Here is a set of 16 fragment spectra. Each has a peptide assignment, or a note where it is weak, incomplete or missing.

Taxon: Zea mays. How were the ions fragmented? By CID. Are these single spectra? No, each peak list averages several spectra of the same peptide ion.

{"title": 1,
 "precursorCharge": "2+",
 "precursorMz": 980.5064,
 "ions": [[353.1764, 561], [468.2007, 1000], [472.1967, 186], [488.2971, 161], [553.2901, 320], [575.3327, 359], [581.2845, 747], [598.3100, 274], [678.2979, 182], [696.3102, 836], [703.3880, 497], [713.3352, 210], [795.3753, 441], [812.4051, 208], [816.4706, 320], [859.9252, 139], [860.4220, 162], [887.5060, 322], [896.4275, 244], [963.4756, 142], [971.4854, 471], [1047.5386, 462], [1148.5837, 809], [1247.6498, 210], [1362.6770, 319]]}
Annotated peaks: 353.1764 -> b3-NH3; 468.2007 -> b4-NH3; 472.1967 -> int(QDLD); 488.2971 -> y4; 575.3327 -> y5; 581.2845 -> b5-NH3; 598.3100 -> b5; 696.3102 -> b6-NH3; 703.3880 -> y6; 713.3352 -> b6; 795.3753 -> b7-NH3; 812.4051 -> b7; 816.4706 -> y7; 859.9252 -> y15++; 860.4220 -> y15++ M+1; 887.5060 -> y8; 896.4275 -> b8-NH3; 971.4854 -> prec-H2O++; 1047.5386 -> y9; 1148.5837 -> y10; 1247.6498 -> y11; 1362.6770 -> y12
Top hit: QLQDLDVTC(cam)ALQSELVK - 99%

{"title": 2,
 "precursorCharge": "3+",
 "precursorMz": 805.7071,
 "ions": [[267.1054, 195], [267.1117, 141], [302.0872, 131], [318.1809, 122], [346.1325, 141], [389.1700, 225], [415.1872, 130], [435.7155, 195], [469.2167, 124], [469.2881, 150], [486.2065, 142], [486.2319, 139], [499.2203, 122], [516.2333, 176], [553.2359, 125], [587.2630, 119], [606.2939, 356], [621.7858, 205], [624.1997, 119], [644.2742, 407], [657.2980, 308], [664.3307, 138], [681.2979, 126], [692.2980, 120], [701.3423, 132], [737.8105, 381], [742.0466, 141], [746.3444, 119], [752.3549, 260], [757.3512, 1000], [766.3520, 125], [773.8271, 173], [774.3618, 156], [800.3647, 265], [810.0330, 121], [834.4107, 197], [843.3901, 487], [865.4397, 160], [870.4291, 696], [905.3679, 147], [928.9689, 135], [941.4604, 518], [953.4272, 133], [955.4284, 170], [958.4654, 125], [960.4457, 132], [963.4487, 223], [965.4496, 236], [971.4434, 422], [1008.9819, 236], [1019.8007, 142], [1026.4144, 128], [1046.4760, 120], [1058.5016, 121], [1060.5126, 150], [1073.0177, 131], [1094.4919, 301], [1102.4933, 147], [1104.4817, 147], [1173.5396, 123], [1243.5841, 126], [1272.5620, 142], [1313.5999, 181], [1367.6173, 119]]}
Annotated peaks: 415.1872 -> int(WDI); 435.7155 -> b7++; 486.2319 -> y8++; 587.2630 -> y10++; 621.7858 -> b11++; 644.2742 -> b5; 657.2980 -> b12++; 737.8105 -> y13++; 757.3512 -> b6; 843.3901 -> y7; 870.4291 -> b7; 941.4604 -> b8; 953.4272 -> y8-H2O; 971.4434 -> y8; 1102.4933 -> y9; 1173.5396 -> y10; 1313.5999 -> b12
Top hit: RGEWDILAN(deam)GEAMQEMDHIAK - 90%

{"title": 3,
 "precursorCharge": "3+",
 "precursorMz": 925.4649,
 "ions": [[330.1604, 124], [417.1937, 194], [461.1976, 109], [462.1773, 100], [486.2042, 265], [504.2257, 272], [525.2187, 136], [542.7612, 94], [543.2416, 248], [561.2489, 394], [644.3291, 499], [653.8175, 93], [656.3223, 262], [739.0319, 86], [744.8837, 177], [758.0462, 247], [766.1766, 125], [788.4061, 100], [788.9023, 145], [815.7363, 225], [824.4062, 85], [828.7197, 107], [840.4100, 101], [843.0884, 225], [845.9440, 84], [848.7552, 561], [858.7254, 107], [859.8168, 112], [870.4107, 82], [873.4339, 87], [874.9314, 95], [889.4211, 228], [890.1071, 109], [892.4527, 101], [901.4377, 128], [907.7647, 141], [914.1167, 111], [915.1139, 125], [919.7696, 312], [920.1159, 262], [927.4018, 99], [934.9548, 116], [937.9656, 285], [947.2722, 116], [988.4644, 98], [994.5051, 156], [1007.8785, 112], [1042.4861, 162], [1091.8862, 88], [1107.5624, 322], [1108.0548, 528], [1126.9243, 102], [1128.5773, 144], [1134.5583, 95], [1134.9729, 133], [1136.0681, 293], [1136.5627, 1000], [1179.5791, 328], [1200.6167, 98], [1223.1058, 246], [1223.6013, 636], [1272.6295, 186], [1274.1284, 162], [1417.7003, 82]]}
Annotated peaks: 330.1604 -> b3; 417.1937 -> b4; 486.2042 -> b5-H2O; 504.2257 -> b5; 543.2416 -> b6-H2O; 561.2489 -> b6; 644.3291 -> y12++; 815.7363 -> y24+++; 848.7552 -> y25+++; 919.7696 -> prec-NH3+++; 920.1159 -> prec-NH3+++ M+1; 934.9548 -> b19-H2O++; 937.9656 -> y18++; 994.5051 -> y19++; 1107.5624 -> y21++; 1108.0548 -> y21++ M+1; 1136.0681 -> y22++; 1179.5791 -> y23++; 1223.1058 -> y24++; 1223.6013 -> y24++ M+1; 1272.6295 -> y25++
Top hit: TEVSSGPELQTASTVPSSKPNVSTTNR - 90%

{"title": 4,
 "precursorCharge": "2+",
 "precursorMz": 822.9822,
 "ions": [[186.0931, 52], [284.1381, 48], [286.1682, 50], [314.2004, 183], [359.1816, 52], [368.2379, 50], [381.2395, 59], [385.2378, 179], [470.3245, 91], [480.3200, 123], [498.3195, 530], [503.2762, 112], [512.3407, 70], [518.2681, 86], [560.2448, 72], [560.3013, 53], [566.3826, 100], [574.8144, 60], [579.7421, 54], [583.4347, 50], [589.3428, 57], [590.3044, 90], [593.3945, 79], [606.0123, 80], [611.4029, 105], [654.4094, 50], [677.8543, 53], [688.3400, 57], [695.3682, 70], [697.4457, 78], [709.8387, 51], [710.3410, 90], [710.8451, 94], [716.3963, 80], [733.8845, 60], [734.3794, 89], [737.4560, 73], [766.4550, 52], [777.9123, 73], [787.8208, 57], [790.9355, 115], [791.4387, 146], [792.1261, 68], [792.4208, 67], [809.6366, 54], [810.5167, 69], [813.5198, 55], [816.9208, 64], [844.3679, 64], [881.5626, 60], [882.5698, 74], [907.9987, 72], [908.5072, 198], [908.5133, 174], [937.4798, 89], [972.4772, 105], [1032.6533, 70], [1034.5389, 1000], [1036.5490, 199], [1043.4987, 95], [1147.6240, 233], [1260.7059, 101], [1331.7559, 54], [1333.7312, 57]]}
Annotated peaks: 314.2004 -> b3; 385.2378 -> b4; 470.3245 -> a5; 480.3200 -> b5-H2O; 498.3195 -> b5; 590.3044 -> y6; 593.3945 -> b6-H2O; 611.4029 -> b6; 937.4798 -> y9; 1034.5389 -> y10; 1147.6240 -> y11; 1260.7059 -> y12; 1331.7559 -> y13
Top hit: TLVAILPAYLN(deam)ALSGK - 90%

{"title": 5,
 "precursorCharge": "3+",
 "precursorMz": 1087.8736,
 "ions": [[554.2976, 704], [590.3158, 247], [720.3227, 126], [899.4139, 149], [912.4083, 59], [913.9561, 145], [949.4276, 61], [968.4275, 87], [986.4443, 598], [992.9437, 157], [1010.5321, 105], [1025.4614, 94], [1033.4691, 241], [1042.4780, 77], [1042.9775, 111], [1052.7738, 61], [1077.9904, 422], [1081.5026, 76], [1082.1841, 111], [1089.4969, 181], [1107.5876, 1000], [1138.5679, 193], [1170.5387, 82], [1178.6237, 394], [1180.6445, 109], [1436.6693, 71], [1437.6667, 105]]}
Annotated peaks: 554.2976 -> y10++; 899.4139 -> b10; 968.4275 -> b11-H2O; 986.4443 -> b11; 1010.5321 -> y9; 1082.1841 -> prec-NH3+++; 1107.5876 -> y10; 1138.5679 -> y23++; 1178.6237 -> y11; 1436.6693 -> b17; 1437.6667 -> b17 M+1
Top hit: TGFSSGPPPASPPAGGAPSYNSVAPPPDEIQLAK - 60%

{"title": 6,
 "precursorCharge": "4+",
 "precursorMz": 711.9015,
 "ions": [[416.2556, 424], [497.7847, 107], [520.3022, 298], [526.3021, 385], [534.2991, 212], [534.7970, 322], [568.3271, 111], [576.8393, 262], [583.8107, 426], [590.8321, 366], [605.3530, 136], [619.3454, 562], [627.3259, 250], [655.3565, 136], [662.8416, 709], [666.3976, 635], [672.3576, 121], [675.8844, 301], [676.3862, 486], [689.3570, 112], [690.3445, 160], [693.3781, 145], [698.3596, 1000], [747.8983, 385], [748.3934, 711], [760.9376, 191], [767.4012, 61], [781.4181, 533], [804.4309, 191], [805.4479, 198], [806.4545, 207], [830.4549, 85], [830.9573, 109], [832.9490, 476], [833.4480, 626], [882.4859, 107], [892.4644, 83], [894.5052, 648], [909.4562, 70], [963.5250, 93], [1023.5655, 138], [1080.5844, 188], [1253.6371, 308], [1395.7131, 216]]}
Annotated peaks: 416.2556 -> y3; 526.3021 -> b5; 534.2991 -> b10++; 583.8107 -> y10++; 590.8321 -> b11++; 605.3530 -> b6-H2O; 619.3454 -> b12++; 627.3259 -> y11++; 662.8416 -> y12++; 666.3976 -> y5; 675.8844 -> b13++; 676.3862 -> b13++ M+1; 689.3570 -> y13-H2O++; 698.3596 -> y13++; 747.8983 -> y14++; 760.9376 -> b15++; 781.4181 -> y6; 804.4309 -> y15++; 830.9573 -> b17-H2O++; 832.9490 -> y16++; 833.4480 -> y16++ M+1; 894.5052 -> y7; 1023.5655 -> b21-H2O++; 1253.6371 -> y11; 1395.7131 -> y13
Top hit: SRPGKPSPLFLGLVAASSGQLDHLLQR - 99%

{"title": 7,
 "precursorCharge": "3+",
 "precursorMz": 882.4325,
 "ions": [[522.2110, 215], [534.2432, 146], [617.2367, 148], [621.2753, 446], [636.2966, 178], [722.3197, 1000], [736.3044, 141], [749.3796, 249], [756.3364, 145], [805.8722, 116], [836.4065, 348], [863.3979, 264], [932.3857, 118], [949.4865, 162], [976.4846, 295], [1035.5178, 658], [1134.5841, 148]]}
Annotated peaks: 522.2110 -> b4; 534.2432 -> y5; 621.2753 -> y6; 722.3197 -> y7; 863.3979 -> b7; 976.4846 -> b8; 1035.5178 -> y10; 1134.5841 -> y11
Top hit: TEYQLIDISEDGFVSLLTSDGNTK - 90%

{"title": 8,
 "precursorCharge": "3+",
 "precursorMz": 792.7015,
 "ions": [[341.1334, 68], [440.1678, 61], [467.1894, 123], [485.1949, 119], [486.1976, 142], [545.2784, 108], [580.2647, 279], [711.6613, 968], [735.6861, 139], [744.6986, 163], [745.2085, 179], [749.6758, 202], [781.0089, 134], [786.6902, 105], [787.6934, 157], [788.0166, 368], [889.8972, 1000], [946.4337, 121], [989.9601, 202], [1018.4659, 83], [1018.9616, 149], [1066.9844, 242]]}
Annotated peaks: 341.1334 -> b3; 467.1894 -> b5-H2O; 485.1949 -> b5; 545.2784 -> y4; 580.2647 -> b6-H2O; 711.6613 -> y19+++; 749.6758 -> y20+++; 786.6902 -> prec-H2O+++; 889.8972 -> y15++; 946.4337 -> y16++; 989.9601 -> y17++; 1018.4659 -> y18++; 1018.9616 -> y18++ M+1; 1066.9844 -> y19++
Top hit: (ac)-SNPGSLPASAHHEHEHTPLC(cam)R - 90%

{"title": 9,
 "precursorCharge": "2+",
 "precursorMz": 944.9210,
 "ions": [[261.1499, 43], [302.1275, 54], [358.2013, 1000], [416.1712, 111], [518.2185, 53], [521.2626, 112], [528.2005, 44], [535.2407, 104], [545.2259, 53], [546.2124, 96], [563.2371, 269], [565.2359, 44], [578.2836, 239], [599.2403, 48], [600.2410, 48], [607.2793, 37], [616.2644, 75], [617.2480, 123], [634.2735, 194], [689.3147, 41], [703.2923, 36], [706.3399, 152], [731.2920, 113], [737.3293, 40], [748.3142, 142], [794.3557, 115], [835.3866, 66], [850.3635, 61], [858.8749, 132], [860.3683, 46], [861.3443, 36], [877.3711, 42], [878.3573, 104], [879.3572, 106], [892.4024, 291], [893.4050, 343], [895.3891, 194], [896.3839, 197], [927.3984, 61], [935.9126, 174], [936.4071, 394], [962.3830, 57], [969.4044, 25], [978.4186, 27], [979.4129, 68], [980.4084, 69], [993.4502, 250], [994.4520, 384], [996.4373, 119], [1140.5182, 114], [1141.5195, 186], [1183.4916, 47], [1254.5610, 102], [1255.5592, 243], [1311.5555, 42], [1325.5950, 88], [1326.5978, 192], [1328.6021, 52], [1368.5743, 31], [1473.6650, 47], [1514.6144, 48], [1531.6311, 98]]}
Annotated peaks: 261.1499 -> y3; 302.1275 -> b3; 358.2013 -> y4; 416.1712 -> b4; 521.2626 -> y5; 535.2407 -> a5; 545.2259 -> b5-H2O; 546.2124 -> b5-NH3; 563.2371 -> b5; 578.2836 -> y6; 616.2644 -> b6-H2O; 617.2480 -> b6-NH3; 634.2735 -> b6; 689.3147 -> y7-NH3; 706.3399 -> y7; 731.2920 -> b7-H2O; 737.3293 -> y14++; 794.3557 -> y15++; 835.3866 -> y8; 850.3635 -> y16-NH3++; 858.8749 -> y16++; 878.3573 -> b8-H2O; 879.3572 -> b8-NH3; 892.4024 -> y9; 896.3839 -> b8; 935.9126 -> prec-H2O++; 936.4071 -> prec-NH3++; 979.4129 -> b9-H2O; 980.4084 -> b9-NH3; 993.4502 -> y10; 1140.5182 -> y11; 1183.4916 -> b11; 1255.5592 -> y12; 1311.5555 -> b12; 1326.5978 -> y13; 1368.5743 -> b13; 1473.6650 -> y14; 1514.6144 -> b14-NH3; 1531.6311 -> b14
Top hit: TAENFAN(deam)FTGEQGYPGGK - 55%; TAENFANFTGEQ(deam)GYPGGK - 45%

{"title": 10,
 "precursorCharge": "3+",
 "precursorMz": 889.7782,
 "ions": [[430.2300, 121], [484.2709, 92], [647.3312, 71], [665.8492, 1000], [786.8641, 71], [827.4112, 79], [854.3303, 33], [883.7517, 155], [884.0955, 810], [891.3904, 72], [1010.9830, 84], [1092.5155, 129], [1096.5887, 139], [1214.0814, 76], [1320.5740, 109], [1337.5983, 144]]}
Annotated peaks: 484.2709 -> b4; 647.3312 -> b5; 665.8492 -> y13++; 827.4112 -> y16++; 884.0955 -> prec-NH3+++; 1010.9830 -> y19++; 1092.5155 -> y20++; 1096.5887 -> y11; 1320.5740 -> b11-NH3; 1337.5983 -> b11
Top hit: QLLEYGYFHADPHPGNILATPEGK - 90%

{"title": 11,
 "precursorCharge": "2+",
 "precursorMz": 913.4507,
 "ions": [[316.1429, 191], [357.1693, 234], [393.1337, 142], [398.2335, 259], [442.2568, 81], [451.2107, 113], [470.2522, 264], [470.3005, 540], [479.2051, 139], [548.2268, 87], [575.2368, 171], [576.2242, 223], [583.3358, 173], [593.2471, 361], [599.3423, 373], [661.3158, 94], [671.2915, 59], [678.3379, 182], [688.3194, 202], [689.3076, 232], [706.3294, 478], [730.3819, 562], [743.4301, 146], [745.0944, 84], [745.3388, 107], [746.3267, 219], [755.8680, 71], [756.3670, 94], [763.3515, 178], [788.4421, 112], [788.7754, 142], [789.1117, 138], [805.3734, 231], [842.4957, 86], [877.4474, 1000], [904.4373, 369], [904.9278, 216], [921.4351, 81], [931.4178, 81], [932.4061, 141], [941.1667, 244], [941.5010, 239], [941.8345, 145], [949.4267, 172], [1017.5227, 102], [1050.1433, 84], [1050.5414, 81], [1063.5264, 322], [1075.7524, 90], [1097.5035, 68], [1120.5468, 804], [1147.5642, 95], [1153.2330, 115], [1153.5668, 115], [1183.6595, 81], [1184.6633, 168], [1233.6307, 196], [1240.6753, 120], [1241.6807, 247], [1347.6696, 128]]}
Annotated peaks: 316.1429 -> b3; 393.1337 -> int(DYN); 451.2107 -> a4; 470.3005 -> y4; 479.2051 -> b4; 575.2368 -> b5-H2O; 576.2242 -> b5-NH3; 593.2471 -> b5; 599.3423 -> y5; 678.3379 -> a6; 688.3194 -> b6-H2O; 689.3076 -> b6-NH3; 706.3294 -> b6; 730.3819 -> y6; 745.3388 -> b7-H2O; 746.3267 -> b7-NH3; 755.8680 -> y12++; 756.3670 -> y12++ M+1; 763.3515 -> b7; 877.4474 -> y7; 904.4373 -> prec-H2O++; 904.9278 -> prec-NH3++; 921.4351 -> a8; 931.4178 -> b8-H2O; 932.4061 -> b8-NH3; 949.4267 -> b8; 1063.5264 -> y8; 1120.5468 -> y9; 1233.6307 -> y10; 1347.6696 -> y11
Top hit: SIDYNLGWFMEPVVR - 99%

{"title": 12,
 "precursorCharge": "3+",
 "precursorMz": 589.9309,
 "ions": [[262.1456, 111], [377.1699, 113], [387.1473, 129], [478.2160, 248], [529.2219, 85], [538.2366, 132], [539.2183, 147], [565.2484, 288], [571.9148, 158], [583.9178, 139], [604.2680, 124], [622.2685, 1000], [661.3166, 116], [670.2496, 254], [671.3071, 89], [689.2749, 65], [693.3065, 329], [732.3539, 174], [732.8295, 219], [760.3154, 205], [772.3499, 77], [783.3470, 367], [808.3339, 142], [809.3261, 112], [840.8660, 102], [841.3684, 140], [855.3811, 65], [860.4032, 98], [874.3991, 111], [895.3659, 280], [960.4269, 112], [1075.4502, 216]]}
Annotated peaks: 262.1456 -> y2; 377.1699 -> y3; 387.1473 -> b4-H2O; 478.2160 -> y4; 529.2219 -> b10-H2O++; 538.2366 -> b10++; 565.2484 -> y5; 583.9178 -> prec-H2O+++; 604.2680 -> y6-H2O; 622.2685 -> y6; 689.2749 -> b6; 693.3065 -> y7; 732.8295 -> y14++; 760.3154 -> b7; 783.3470 -> y15++; 808.3339 -> y8; 809.3261 -> y8 M+1; 840.8660 -> y16++; 841.3684 -> y16++ M+1; 855.3811 -> b8-H2O; 895.3659 -> y9; 960.4269 -> b9; 1075.4502 -> b10
Top hit: SDTTFHALSDAGSTDSR - 99%

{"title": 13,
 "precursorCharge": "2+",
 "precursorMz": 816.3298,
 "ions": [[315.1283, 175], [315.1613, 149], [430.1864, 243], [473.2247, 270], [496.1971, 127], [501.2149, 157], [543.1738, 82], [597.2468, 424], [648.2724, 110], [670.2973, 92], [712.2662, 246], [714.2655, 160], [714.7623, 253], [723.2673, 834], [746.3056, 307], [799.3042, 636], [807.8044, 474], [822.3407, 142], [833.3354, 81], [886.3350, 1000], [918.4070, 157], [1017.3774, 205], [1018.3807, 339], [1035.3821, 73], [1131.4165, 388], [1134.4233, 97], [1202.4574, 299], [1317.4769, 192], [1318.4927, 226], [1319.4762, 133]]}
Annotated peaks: 315.1283 -> int(QDA); 315.1613 -> b3; 430.1864 -> b4; 473.2247 -> a5; 496.1971 -> y4; 501.2149 -> b5; 597.2468 -> y5; 648.2724 -> y6-CH4SO; 712.2662 -> y6; 714.2655 -> y13-H2O++; 714.7623 -> y13-NH3++; 723.2673 -> y13++; 746.3056 -> b7; 799.3042 -> y7; 807.8044 -> prec-NH3++; 822.3407 -> y8-CH4SO; 833.3354 -> b8; 886.3350 -> y8; 1017.3774 -> y9; 1018.3807 -> b10-NH3; 1035.3821 -> b10; 1131.4165 -> y10; 1202.4574 -> y11; 1317.4769 -> y12; 1318.4927 -> y12 M+1; 1319.4762 -> y12 M+2
Top hit: SVQDANMSSDTDM(ox)SK - 99%

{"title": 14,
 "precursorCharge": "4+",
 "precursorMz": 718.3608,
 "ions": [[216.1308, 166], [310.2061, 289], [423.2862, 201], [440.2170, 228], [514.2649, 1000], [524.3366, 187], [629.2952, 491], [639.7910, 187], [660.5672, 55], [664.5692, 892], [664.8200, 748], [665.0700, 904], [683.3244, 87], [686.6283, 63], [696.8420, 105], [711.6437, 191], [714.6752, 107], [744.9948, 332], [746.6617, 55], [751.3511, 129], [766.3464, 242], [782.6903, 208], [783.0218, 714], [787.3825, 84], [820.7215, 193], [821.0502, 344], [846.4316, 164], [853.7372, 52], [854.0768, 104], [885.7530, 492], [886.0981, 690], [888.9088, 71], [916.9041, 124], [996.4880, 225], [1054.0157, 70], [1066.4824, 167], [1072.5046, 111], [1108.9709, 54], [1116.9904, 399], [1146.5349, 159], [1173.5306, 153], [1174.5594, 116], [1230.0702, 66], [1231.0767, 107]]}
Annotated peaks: 216.1308 -> b2; 310.2061 -> int(PVI); 423.2862 -> int(PVIL); 440.2170 -> y8++; 514.2649 -> y5; 524.3366 -> int(PVILT); 629.2952 -> y6; 664.5692 -> y24++++; 664.8200 -> y24++++ M+1; 665.0700 -> y24++++ M+2; 744.9948 -> y20+++; 751.3511 -> y13++; 766.3464 -> y7; 782.6903 -> y21+++; 885.7530 -> y24+++; 886.0981 -> y24+++ M+1; 996.4880 -> b18++; 1116.9904 -> y20++; 1173.5306 -> y21++; 1230.0702 -> y22++
Top hit: SKPVILTGNLN(deam)C(cam)AHQEIDIHDPAGNR - 40%; SKPVILTGN(deam)LNC(cam)AHQEIDIHDPAGNR - 40%; SKPVILTGNLNC(cam)AHQ(deam)EIDIHDPAGNR - 5%

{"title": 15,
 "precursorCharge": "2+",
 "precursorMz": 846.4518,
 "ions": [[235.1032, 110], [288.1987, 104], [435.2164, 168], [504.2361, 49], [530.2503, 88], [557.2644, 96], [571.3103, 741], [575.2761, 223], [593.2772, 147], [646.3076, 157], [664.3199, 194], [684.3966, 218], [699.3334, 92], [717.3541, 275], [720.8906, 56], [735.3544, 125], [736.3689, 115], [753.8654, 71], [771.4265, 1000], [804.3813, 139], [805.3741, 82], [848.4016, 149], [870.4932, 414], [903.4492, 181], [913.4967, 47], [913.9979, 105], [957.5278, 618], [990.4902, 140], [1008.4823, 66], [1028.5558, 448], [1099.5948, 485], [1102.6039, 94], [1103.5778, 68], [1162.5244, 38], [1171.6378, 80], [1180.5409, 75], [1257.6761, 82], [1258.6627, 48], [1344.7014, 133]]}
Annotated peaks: 235.1032 -> b2; 288.1987 -> y2; 435.2164 -> b4; 504.2361 -> b5-H2O; 571.3103 -> y5; 575.2761 -> b6-H2O; 593.2772 -> b6; 646.3076 -> b7-H2O; 664.3199 -> b7; 684.3966 -> y6; 717.3541 -> b8-H2O; 735.3544 -> b8; 736.3689 -> b8 M+1; 771.4265 -> y7; 804.3813 -> b9-H2O; 805.3741 -> b9-H2O M+1; 870.4932 -> y8; 903.4492 -> b10-H2O; 957.5278 -> y9; 1008.4823 -> b11; 1028.5558 -> y10; 1099.5948 -> y11; 1257.6761 -> y13; 1258.6627 -> y13 M+1; 1344.7014 -> y14
Top hit: SFLSSAAASVSLPADLR - 99%

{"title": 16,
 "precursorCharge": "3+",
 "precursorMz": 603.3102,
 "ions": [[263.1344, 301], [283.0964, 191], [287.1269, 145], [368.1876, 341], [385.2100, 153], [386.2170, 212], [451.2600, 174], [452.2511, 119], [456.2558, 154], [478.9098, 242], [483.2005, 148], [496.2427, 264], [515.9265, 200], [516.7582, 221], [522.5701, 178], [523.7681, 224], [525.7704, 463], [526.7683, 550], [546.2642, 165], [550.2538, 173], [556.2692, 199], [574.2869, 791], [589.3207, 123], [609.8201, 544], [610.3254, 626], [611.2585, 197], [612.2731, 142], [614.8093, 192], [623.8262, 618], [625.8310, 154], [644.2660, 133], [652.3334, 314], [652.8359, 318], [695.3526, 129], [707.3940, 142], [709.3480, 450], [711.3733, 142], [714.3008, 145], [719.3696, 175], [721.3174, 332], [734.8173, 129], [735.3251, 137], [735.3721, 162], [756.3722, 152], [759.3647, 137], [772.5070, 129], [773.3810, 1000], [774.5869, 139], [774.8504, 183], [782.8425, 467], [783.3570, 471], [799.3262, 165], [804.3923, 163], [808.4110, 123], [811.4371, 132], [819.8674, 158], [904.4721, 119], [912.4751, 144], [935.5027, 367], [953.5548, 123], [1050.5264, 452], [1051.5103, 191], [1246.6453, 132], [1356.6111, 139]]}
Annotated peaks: 263.1344 -> y2; 368.1876 -> b6++; 451.2600 -> b4; 496.2427 -> int(PVGNQ); 516.7582 -> b9-H2O++; 525.7704 -> b9++; 574.2869 -> b10++; 614.8093 -> b11-H2O++; 623.8262 -> b11++; 652.3334 -> b12++; 652.8359 -> b12++ M+1; 707.3940 -> a6; 709.3480 -> b13++; 735.3721 -> b6; 773.3810 -> b14++; 804.3923 -> y14++; 935.5027 -> b8; 1050.5264 -> b9; 1246.6453 -> b11
Top hit: SLHLHFTVDPVGNQLM - 99%